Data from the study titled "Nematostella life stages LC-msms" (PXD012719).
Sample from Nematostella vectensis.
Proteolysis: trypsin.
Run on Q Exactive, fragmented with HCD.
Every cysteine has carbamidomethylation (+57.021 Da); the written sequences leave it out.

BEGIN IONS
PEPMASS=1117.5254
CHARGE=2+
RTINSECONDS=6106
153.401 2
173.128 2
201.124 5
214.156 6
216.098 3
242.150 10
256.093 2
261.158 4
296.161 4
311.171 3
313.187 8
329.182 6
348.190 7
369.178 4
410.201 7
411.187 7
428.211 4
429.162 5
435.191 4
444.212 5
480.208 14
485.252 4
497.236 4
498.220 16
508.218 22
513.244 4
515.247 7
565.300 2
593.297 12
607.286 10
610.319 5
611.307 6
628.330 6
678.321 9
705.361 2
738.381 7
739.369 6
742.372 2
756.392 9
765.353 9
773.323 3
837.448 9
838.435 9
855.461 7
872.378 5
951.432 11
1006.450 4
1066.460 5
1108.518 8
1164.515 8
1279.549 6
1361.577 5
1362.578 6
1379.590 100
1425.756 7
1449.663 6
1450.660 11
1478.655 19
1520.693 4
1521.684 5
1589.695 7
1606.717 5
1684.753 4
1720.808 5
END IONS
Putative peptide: QLADSLQVPTDDWSAVCSNK
Match probability: 0.99
Elemental formula: C94H148N26O35S
Monoisotopic mass: 2233.0321 Da
Explained intensity: 76%
Bonds covered: 15 of 19
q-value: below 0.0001
Species: Nematostella vectensis
Precursor neutral mass: 2233.036 Da
Order not fixed by the main ion series: Q1-L2, P9-D11, N19-K20
Ions assigned:
| m/z | ion |
|---|---|
| 261.158 | y2 |
| 348.190 | y3 |
| 508.218 | y4 |
| 607.286 | y5 |
| 678.321 | y6 |
| 765.353 | y7 |
| 951.432 | y8 |
| 1066.460 | y9 |
| 1379.590 | y12 |
| 1478.655 | y13 |
| 1606.717 | y14 |
| 242.150 | b2 |
| 313.187 | b3 |
| 428.211 | b4 |
| 515.247 | b5 |
| 628.330 | b6 |
| 756.392 | b7 |
| 855.461 | b8 |
| 1361.577 | y12-H2O |
| 1362.578 | y12-NH3 |
| 1589.695 | y14-NH3 |
| 296.161 | b3-NH3 |
| 410.201 | b4-H2O |
| 411.187 | b4-NH3 |
| 497.236 | b5-H2O |
| 498.220 | b5-NH3 |
| 610.319 | b6-H2O |
| 611.307 | b6-NH3 |
| 738.381 | b7-H2O |
| 739.369 | b7-NH3 |
| 837.448 | b8-H2O |
| 838.435 | b8-NH3 |
| 214.156 | a2 |
| 1108.518 | prec-H2O^2+ |
| 173.128 | internal-SL-CO |
| 201.124 | internal-SL |
| 311.171 | internal-SLQ-H2O |
| 329.182 | internal-SLQ |
| 429.162 | internal-PTDD |
| 444.212 | internal-DSLQ |